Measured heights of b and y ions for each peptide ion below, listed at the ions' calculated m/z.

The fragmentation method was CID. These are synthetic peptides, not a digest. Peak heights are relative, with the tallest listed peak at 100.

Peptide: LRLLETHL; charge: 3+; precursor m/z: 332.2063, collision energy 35
132.102 : 2.0 (y1)
185.608 : 2.0 (y3^2)
192.142 : 3.0 (b3^2)
248.684 : 28.0 (b4^2)
250.129 : 6.0 (y4^2)
269.161 : 3.0 (y2)
270.192 : 13.0 (b2)
306.671 : 6.0 (y5^2)
313.205 : 28.0 (b5^2)
363.729 : 5.0 (b6^2)
370.208 : 49.0 (y3)
383.277 : 46.0 (b3)
432.259 : 29.0 (b7^2)
441.264 : 25.0 (y7^2)
496.361 : 22.0 (b4)
499.251 : 100.0 (y4)
612.335 : 2.0 (y5)

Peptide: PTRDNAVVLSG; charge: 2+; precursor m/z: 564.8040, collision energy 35
163.071 : 2.0 (y2)
199.108 : 1.0 (b2)
276.155 : 15.0 (y3)
292.643 : 1.0 (b5^2)
328.162 : 3.0 (b6^2)
355.209 : 4.0 (b3)
375.224 : 7.0 (y4)
377.696 : 17.0 (b7^2)
427.230 : 83.0 (b8^2)
465.754 : 2.0 (y9^2)
470.236 : 37.0 (b4)
474.292 : 6.0 (y5)
483.772 : 100.0 (b9^2)
516.278 : 5.0 (y10^2)
527.288 : 79.0 (b10^2)
545.329 : 2.0 (y6)
584.279 : 4.0 (b5)
655.316 : 9.0 (b6)
659.372 : 3.0 (y7)
754.384 : 53.0 (b7)
774.399 : 4.0 (y8)
853.453 : 78.0 (b8)
930.500 : 4.0 (y9)
966.537 : 18.0 (b9)

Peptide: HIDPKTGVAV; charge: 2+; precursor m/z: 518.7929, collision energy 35
189.123 : 3.0 (y2)
251.150 : 60.0 (b2)
288.192 : 3.0 (y3)
346.690 : 2.0 (b6^2)
366.177 : 54.0 (b3)
375.201 : 2.0 (b7^2)
393.721 : 2.0 (y8^2)
424.735 : 10.0 (b8^2)
446.261 : 16.0 (y5)
450.263 : 8.0 (y9^2)
460.253 : 36.0 (b9^2)
463.230 : 1.0 (b4)
574.356 : 4.0 (y6)
591.325 : 3.0 (b5)
671.409 : 100.0 (y7)
692.373 : 1.0 (b6)
749.394 : 3.0 (b7)
786.436 : 58.0 (y8)
848.462 : 9.0 (b8)
919.500 : 3.0 (b9)

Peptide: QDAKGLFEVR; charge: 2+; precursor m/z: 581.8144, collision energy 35
274.187 : 16.7 (y2)
460.272 : 100.0 (y8^2)
517.785 : 16.7 (y9^2)
550.298 : 66.7 (y4)
720.404 : 83.3 (y6)
848.499 : 16.7 (y7)
919.536 : 33.3 (y8)
988.510 : 33.3 (b9)

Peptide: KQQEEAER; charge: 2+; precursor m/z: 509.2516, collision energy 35
175.119 : 15.4 (y1)
375.199 : 15.4 (y3)
381.175 : 15.4 (y6^2)
633.284 : 23.1 (y5)
761.342 : 46.1 (y6)
843.384 : 15.4 (b7)
889.401 : 100.0 (y7)

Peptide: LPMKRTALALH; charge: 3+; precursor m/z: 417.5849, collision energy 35
156.077 : 21.6 (y1)
211.144 : 5.4 (b2)
391.238 : 5.4 (y7^2)
399.736 : 5.4 (b7^2)
455.285 : 24.3 (y8^2)
456.278 : 5.4 (b8^2)
470.280 : 2.7 (b4)
491.797 : 21.6 (b9^2)
520.805 : 45.9 (y9^2)
548.339 : 32.4 (b10^2)
569.332 : 100.0 (y10^2)
982.587 : 8.1 (b9)

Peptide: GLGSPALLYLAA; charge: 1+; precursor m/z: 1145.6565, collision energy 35
483.256 : 1.0 (b6)
596.340 : 8.0 (b7)
663.408 : 10.0 (y6)
709.424 : 15.0 (b8)
831.497 : 14.0 (y8)
872.488 : 32.0 (b9)
975.551 : 2.0 (y10)
985.572 : 77.0 (b10)
1056.609 : 100.0 (b11)

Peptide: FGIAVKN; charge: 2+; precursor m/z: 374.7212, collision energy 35
133.061 : 13.0 (y1)
205.097 : 30.0 (b2)
261.156 : 20.0 (y2)
272.676 : 30.0 (y5^2)
318.181 : 39.0 (b3)
360.224 : 34.0 (y3)
389.218 : 13.0 (b4)
431.261 : 100.0 (y4)
488.287 : 25.0 (b5)
544.345 : 44.0 (y5)
601.367 : 23.0 (y6)
616.382 : 16.0 (b6)

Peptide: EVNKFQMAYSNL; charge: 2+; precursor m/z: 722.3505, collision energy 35
229.118 : 4.0 (b2)
246.145 : 11.0 (y2)
333.177 : 35.0 (y3)
343.161 : 3.0 (b3)
373.695 : 2.0 (b6^2)
471.256 : 8.0 (b4)
474.734 : 3.0 (b8^2)
496.240 : 57.0 (y4)
551.273 : 3.0 (y9^2)
556.266 : 13.0 (b9^2)
567.277 : 37.0 (y5)
599.782 : 6.0 (b10^2)
608.295 : 13.0 (y10^2)
618.325 : 12.0 (b5)
656.803 : 14.0 (b11^2)
657.829 : 47.0 (y11^2)
698.318 : 48.0 (y6)
746.383 : 33.0 (b6)
826.376 : 17.0 (y7)
877.424 : 50.0 (b7)
948.461 : 79.0 (b8)
973.445 : 19.0 (y8)
1101.540 : 5.0 (y9)
1111.524 : 100.0 (b9)
1198.556 : 17.0 (b10)
1215.583 : 9.0 (y10)
1314.651 : 3.0 (y11)

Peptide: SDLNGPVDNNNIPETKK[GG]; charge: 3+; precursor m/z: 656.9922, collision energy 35
203.066 : 1.0 (b2)
316.150 : 5.0 (b3)
358.701 : 28.0 (y5^2)
415.243 : 2.0 (y6^2)
430.193 : 7.0 (b4)
472.264 : 1.0 (y7^2)
487.215 : 5.0 (b5)
490.298 : 3.0 (y3)
584.267 : 8.0 (b6)
586.307 : 5.0 (y9^2)
619.341 : 19.0 (y4)
643.820 : 6.0 (y10^2)
683.336 : 3.0 (b7)
693.355 : 1.0 (y11^2)
716.394 : 100.0 (y5)
741.881 : 24.0 (y12^2)
770.392 : 45.0 (y13^2)
798.363 : 3.0 (b8)
827.413 : 37.0 (y14^2)
829.478 : 3.0 (y6)
883.955 : 16.0 (y15^2)
912.406 : 1.0 (b9)
1026.449 : 1.0 (b10)
1140.492 : 11.0 (b11)
1253.576 : 4.0 (b12)

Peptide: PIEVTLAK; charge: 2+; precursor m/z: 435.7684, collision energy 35
147.113 : 4.0 (y1)
211.144 : 25.0 (b2)
216.644 : 2.0 (y4^2)
218.150 : 3.0 (y2)
266.179 : 4.0 (y5^2)
331.234 : 3.0 (y3)
340.187 : 11.0 (b3)
387.242 : 2.0 (y7^2)
531.350 : 15.0 (y5)
540.303 : 2.0 (b5)
653.387 : 3.0 (b6)
660.393 : 100.0 (y6)
724.424 : 3.0 (b7)
773.477 : 16.0 (y7)

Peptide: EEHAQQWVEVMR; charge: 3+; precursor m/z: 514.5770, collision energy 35
267.639 : 5.9 (y4^2)
317.173 : 11.8 (y5^2)
405.228 : 23.5 (y3)
410.213 : 5.9 (y6^2)
455.196 : 47.1 (b7^2)
504.730 : 100.0 (b8^2)
534.270 : 100.0 (y4)
569.252 : 11.8 (b9^2)
633.339 : 47.1 (y5)
723.306 : 11.8 (b6)
819.418 : 11.8 (y6)
909.385 : 11.8 (b7)